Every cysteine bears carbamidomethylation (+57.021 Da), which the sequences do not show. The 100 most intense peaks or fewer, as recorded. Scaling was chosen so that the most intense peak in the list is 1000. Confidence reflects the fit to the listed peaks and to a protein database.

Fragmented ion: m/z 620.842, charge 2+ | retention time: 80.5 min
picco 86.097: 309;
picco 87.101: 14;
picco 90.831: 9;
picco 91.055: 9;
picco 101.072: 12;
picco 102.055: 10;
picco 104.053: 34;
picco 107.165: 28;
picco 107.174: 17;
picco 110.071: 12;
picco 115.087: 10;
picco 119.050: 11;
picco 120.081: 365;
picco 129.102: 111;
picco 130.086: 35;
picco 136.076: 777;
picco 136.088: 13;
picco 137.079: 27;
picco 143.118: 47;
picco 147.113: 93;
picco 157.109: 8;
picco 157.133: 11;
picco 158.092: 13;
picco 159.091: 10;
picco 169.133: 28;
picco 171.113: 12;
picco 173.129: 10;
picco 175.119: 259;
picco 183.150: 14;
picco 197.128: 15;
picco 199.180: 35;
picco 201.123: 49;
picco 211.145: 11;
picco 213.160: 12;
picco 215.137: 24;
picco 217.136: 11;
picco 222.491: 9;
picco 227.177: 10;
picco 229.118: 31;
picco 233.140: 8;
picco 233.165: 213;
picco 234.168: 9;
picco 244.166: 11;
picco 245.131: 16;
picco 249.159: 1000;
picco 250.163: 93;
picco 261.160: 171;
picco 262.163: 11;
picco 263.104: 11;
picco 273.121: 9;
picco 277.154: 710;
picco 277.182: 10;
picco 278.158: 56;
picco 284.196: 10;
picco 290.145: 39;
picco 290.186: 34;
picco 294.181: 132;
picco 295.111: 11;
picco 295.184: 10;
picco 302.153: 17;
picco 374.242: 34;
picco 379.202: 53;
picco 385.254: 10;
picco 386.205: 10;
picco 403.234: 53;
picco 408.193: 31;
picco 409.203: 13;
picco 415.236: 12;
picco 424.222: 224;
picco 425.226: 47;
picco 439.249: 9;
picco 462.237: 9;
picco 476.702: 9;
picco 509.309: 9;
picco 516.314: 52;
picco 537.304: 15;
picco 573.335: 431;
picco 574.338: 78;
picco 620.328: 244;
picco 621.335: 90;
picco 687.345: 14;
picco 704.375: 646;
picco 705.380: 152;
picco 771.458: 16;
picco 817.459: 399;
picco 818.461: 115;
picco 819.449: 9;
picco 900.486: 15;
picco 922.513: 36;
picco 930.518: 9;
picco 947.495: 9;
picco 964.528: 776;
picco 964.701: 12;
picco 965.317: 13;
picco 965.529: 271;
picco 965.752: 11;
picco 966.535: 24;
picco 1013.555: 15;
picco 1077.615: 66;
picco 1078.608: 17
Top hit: YLFLMGLLDR
ID confidence: 99%
Competing matches: none close
Modified residues: none
Monoisotopic mass: 1239.6686 Da
Matched intensity: 85%
Measured neutral mass: 1239.669 Da
Peak assignments: y1 = 175.119 | y2 = 290.145 | y3 = 403.234 | y4 = 516.314 | y5 = 573.335 | y6 = 704.375 | y7 = 817.459 | y8 = 964.528 | y9 = 1077.615 | b2 = 277.154 | b3 = 424.222 | b4 = 537.304 | y1-H2O = 157.109 | y1-NH3 = 158.092 | y2-NH3 = 273.121 | y3-NH3 = 386.205 | y6-NH3 = 687.345 | y8-NH3 = 947.495 | a2 = 249.159 | a4 = 509.309 | internal-GL-CO = 143.118 | internal-GL = 171.113 | internal-LL-CO = 199.180 | internal-LD-CO = 201.123 | internal-LM-CO = 217.136 | internal-LL = 227.177 | internal-LD = 229.118 | internal-LF-CO = 233.165 | internal-LM = 245.131 | internal-LF = 261.160 | internal-GLL = 284.196 | internal-LMG = 302.153 | internal-LFL = 374.242 | internal-LMGL = 415.236 | immonium L/I = 86.097 | immonium M = 104.053 | immonium F = 120.081 | immonium Y = 136.076 | immonium L/I isotope = 87.101 | immonium Y isotope = 137.079 | internal-LF-CO isotope = 234.168 | a2 isotope = 250.163 | internal-LF isotope = 262.163 | b2 isotope = 278.158 | b3 isotope = 425.226 | y5 isotope = 574.338 | y6 isotope = 705.380 | y7 isotope = 818.461 | y8 isotope = 965.529 | y8 2nd isotope = 966.535

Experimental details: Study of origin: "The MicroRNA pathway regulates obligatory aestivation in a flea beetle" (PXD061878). In terms of species, the sample is from Psylliodes chrysocephalus. Sample details: material: whole body, adult females (pool of 4). Digestion enzyme: trypsin. Tandem mass spectra were obtained on Q Exactive by means of HCD fragmentation.